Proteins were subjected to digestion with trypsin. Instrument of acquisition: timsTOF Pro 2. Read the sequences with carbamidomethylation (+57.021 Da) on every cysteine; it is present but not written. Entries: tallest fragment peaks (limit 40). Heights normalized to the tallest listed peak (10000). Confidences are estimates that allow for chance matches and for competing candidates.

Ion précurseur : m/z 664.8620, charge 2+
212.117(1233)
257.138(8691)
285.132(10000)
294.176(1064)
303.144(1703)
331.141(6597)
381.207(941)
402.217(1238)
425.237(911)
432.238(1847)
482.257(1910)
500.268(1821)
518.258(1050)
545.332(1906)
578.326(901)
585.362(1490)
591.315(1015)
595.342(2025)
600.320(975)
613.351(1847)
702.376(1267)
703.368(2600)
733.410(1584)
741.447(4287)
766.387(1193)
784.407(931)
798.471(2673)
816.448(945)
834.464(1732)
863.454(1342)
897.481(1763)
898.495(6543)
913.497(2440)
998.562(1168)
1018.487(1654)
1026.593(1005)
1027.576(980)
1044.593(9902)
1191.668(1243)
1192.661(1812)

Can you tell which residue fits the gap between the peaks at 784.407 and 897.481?
Taking the difference yields 113.074, in agreement with leucine or isoleucine (L/I), residue mass 113.084.

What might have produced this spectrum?
HFPLTSTLKGDL (high, 99%)

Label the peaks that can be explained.
* 432.238 = y4
* 545.332 = y5
* 733.410 = y7
* 834.464 = y8
* 1044.593 = y10
* 1191.668 = y11
* 285.132 = b2
* 784.407 = b7
* 897.481 = b8
* 816.448 = y8-H2O
* 1026.593 = y10-H2O
* 1027.576 = y10-NH3
* 766.387 = b7-H2O
* 257.138 = a2
* 500.268 = PLTST internal
* 1192.661 = y11 iso1

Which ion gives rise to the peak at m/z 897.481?
The peak at m/z 897.481 is assigned to b8, which represents the first 8 residues (HFPLTSTL), charge 1+.

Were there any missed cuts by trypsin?
Count: 1. Location: after K9.